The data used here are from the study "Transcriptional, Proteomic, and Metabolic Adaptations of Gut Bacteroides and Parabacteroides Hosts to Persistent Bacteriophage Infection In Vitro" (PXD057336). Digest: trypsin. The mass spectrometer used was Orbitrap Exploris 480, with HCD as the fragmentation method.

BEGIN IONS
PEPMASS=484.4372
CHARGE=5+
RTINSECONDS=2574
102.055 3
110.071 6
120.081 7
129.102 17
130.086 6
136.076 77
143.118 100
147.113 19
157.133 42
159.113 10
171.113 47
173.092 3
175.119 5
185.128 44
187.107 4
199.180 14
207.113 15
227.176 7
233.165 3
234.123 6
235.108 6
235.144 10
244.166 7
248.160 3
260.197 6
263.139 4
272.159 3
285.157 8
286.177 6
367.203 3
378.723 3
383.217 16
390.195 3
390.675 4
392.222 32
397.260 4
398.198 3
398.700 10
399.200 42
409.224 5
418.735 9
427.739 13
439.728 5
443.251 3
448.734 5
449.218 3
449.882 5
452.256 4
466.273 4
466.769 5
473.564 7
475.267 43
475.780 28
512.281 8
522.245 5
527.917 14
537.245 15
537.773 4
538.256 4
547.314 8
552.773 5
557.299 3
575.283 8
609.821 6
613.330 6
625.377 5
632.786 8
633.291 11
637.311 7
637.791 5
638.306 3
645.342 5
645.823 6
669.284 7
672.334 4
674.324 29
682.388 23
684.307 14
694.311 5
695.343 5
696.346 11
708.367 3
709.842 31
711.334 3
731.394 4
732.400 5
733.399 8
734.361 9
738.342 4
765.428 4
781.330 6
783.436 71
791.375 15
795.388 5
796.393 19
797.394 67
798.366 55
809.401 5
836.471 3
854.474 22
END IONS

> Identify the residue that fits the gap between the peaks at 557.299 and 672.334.
Peak-to-peak difference 115.035; matches aspartate (D), residue mass 115.027.

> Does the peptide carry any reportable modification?
Yes, the peptide carries oxidation on M5.

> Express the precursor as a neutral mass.
2417.150 Da, calculated as (m/z − 1.00728) × 5.

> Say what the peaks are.
147.113: y_1 +K; 244.166: y_2 +P; 557.299: y_5 +AQN; 672.334: y_6 +D; 809.401: y_7 +H; 537.773: y_9^2+ +HK; 645.823: y_11^2+ +SE; 674.324: y_12^2+ +G; 449.882: y_12^3+; 709.842: y_13^2+ +A; 473.564: y_13^3+; 791.375: y_14^2+ +Y; 527.917: y_14^3+; 227.176: b_2 +LL; 575.283: b_5 +SNM[+15.9949]; 738.342: b_6 +Y; 129.102: y_1-18; 130.086: y_1-17; 637.311: y_11-17^2+; 796.393: b_14-18^2+; 199.180: a_2; 102.055: immonium E; 110.071: immonium H; 136.076: immonium Y

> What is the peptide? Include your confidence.
LLSNM[+15.9949]YVYAGSEHKHDAQNPK, probability 0.99
Probably co-isolated: LATGIDHLK, 2+, precursor 484.28. Ions: 185.128: b_2; 260.197: y_2; 286.177: b_3; 512.281: y_4; 682.388: y_6; 708.367: b_7; 783.436: y_7; 854.474: y_8